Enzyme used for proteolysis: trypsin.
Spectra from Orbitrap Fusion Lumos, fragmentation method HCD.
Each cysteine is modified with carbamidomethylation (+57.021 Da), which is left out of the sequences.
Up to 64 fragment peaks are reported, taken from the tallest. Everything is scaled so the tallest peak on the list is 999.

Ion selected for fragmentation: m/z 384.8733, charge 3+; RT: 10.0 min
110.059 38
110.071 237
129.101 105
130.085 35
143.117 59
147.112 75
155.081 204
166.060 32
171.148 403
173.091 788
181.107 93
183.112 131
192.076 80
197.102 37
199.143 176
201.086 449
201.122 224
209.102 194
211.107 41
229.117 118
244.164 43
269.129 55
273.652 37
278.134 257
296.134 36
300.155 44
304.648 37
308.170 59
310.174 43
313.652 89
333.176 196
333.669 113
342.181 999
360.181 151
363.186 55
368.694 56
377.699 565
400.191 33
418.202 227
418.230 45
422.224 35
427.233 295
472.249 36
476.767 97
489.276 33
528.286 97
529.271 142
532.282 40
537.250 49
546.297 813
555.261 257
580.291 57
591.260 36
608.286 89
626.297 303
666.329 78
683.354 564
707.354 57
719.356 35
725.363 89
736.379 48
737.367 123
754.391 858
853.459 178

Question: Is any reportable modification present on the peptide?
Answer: No, nothing to report.

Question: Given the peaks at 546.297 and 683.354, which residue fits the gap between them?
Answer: Gap: 137.057 | Match: histidine (H) | Residue mass: 137.059

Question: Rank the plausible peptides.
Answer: {"AEVVAHGRGEK": 0.99}

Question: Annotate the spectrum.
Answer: 110.07 [immonium H], 129.10 [y1-H2O], 130.09 [y1-NH3], 147.11 [y1], 171.15 [VV-CO internal], 173.09 [a2], 181.11 [AH-CO internal], 199.14 [VV internal], 201.09 [b2], 201.12 [EV-CO internal], 209.10 [AH internal], 211.11 [EV-H2O internal], 229.12 [EV internal], 273.65 [y5^2+], 300.16 [b3], 308.17 [VAH internal], 333.18 [y3], 333.67 [y6-NH3^2+], 342.18 [y6^2+], 368.69 [y7-H2O^2+], 377.70 [y7^2+], 400.19 [GRGE internal], 418.23 [y8-H2O^2+], 422.22 [AHGR internal], 427.23 [y8^2+], 472.25 [y4-NH3], 476.77 [y9^2+], 489.28 [y4], 528.29 [y5-H2O], 529.27 [y5-NH3], 532.28 [y10-H2O^2+], 546.30 [y5], 666.33 [y6-NH3], 683.35 [y6], 736.38 [y7-H2O], 737.37 [y7-NH3], 754.39 [y7], 853.46 [y8]

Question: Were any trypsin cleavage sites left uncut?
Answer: Count: 1. Location: after R8.